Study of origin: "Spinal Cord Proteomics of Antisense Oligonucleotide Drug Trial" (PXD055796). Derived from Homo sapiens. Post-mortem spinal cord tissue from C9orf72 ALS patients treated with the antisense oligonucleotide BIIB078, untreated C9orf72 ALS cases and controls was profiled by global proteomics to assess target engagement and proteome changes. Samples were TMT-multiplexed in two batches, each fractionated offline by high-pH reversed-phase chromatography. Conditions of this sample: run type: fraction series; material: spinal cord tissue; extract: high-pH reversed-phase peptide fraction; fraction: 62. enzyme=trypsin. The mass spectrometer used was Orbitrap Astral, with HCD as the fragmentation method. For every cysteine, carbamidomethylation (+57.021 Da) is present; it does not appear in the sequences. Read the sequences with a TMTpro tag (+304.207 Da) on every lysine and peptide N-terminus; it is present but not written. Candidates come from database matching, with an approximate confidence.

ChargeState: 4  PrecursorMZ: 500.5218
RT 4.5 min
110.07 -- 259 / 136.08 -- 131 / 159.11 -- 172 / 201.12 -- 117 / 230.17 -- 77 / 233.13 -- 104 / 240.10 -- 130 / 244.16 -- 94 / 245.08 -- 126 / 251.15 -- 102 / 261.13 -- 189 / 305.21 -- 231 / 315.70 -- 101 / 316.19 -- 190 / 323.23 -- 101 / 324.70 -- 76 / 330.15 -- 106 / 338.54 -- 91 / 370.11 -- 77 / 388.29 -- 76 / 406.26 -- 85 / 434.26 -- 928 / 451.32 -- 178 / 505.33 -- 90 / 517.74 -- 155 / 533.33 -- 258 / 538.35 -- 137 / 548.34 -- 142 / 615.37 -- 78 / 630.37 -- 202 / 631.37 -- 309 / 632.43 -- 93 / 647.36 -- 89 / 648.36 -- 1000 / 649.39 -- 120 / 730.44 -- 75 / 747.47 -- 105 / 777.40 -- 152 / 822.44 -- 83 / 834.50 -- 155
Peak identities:
233.13  int. M[Oxidation]L-CO
245.08  int. DE
261.13  int. M[Oxidation]L
305.21  whole tag
324.70  y3-H2O^2+
330.15  int. M[Oxidation]LS[Dehydrated]
406.26  a1
434.26  b1
451.32  y1
505.33  a2
533.33  b2
538.35  y2
648.36  b3
649.39  y3-NH3
747.47  y4-H2O
777.40  b4
834.50  y5
ID: EVDEQM[Oxidation]LS[Dehydrated]VQSK
Conf.: 25%
Could also be: EVDEQM[Oxidation]LSVQS[Dehydrated]K (prob. 25%)
Positional isomers that this scan does not fully resolve.
Precursor neutral mass: 1998.058 Da